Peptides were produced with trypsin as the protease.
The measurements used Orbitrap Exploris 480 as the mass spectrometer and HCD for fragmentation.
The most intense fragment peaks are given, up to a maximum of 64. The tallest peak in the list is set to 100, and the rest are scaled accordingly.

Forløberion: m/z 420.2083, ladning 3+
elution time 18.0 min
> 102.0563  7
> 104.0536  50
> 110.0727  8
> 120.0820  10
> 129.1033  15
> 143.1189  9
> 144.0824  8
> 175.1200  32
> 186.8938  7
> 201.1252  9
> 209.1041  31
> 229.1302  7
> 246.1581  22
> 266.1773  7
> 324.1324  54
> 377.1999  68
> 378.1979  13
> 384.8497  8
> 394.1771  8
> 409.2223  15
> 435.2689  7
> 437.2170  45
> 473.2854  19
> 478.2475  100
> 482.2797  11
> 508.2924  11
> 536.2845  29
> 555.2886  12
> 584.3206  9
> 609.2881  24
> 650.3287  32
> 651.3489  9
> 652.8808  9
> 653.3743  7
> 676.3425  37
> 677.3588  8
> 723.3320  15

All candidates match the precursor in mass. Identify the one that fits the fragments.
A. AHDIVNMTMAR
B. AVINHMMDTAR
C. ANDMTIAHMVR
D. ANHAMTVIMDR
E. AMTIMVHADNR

A (AHDIVNMTMAR).

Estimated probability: 99%
Explained peaks:
175.1200: y1
246.1581: y2
377.1999: y3
478.2475: y4
609.2881: y5
723.3320: y6
209.1041: b2
324.1324: b3
437.2170: b4
536.2845: b5
650.3287: b6
229.1302: y2-17
409.2223: a4
508.2924: a5
104.0536: M immonium
110.0727: H immonium